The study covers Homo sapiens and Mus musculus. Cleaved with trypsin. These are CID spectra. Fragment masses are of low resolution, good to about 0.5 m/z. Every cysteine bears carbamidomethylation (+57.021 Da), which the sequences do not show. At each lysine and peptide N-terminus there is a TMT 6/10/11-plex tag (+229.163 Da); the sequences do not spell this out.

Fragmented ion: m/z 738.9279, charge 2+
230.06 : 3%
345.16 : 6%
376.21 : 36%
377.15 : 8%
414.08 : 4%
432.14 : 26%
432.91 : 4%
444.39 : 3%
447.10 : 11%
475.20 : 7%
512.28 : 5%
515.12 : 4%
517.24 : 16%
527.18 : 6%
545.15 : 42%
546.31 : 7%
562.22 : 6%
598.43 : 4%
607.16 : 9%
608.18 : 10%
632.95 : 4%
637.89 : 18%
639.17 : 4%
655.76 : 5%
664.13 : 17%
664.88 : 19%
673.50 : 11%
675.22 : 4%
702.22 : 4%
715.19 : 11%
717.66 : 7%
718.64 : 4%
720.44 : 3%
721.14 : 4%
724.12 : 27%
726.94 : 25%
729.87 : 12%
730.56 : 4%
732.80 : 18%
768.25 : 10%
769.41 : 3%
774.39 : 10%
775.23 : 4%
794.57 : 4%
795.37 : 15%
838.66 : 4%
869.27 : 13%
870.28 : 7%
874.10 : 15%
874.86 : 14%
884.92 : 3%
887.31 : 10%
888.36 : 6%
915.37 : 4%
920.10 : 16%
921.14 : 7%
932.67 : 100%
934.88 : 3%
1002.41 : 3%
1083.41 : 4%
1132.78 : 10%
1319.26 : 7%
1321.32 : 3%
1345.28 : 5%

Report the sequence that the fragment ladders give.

The 2+ precursor ion, m/z 738.9279, has neutral mass 1475.841 Da.

y series, C-terminal residue first, counted from water plus a proton (19.018):
y1 376.21: +357.19 = K(+229.16)
y2 475.20: +98.99 = V
y3 562.22: +87.02 = S
y ion 932.67: +370.45 = a gap (residues unknown)
y ion 1132.78: +200.11 = a gap that may be A + E, or L/I + S, or T + V (this step gives no order)
Remaining mass between the last y ion and MH+: 344.07 = D with the terminal +229.16

Reading from the N-terminal end, the b series starts at a proton (1.007):
b1 345.16: +344.15 = D with the terminal +229.16
b2 432.14: +86.98 = S
b3 545.15: +113.01 = L/I
b ion 1002.41: +457.26 = a gap (residues unknown)
Interval from the last b ion to the full peptide (MH+ less H2O): 456.43 = a gap that may be K(+229.16) + V (this step gives no order)

Result: DSL[370.45 Da]SVK, incomplete where a mass is shown. Each L may be isoleucine.

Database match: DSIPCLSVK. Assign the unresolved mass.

- PC(cam)L: calculated 370.167, observed 370.45
Calculated mass 1475.842 Da; observed 1475.841 Da.

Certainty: very high
Ions assigned: 345.16: b1, 376.21: y1, 377.15: y1 isotope, 414.08: b2-H2O, 432.14: b2, 475.20: y2, 517.24: a3, 527.18: b3-H2O, 545.15: b3, 546.31: b3 isotope, 562.22: y3, 729.87: parent-H2O^2+, 774.39: a5, 932.67: y6, 1002.41: b7, 1083.41: b8-H2O, 1132.78: y8